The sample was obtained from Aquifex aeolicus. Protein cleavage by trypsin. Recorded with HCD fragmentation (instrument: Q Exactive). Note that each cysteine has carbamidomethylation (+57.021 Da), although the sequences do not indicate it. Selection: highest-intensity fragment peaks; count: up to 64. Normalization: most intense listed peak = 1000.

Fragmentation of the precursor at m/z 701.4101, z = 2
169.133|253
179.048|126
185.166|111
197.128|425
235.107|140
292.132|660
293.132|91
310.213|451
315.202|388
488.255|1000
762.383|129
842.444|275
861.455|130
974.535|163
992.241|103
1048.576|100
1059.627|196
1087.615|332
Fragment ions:
  315.202 y3 +PAK
  762.383 b6
  861.455 b7 +V
  974.535 b8 +I
  1087.615 b9 +L
  1059.627 a9
Possible peptides:
1. RAEIYEVILPAK	fairly confident
Chemical formula: C65H108N16O18
Theoretical neutral mass: 1400.8028 Da
Precursor mass error: +2.1 ppm
Explained intensity: 26%
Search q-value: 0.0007
From protein: Lon protease (lon, O66605)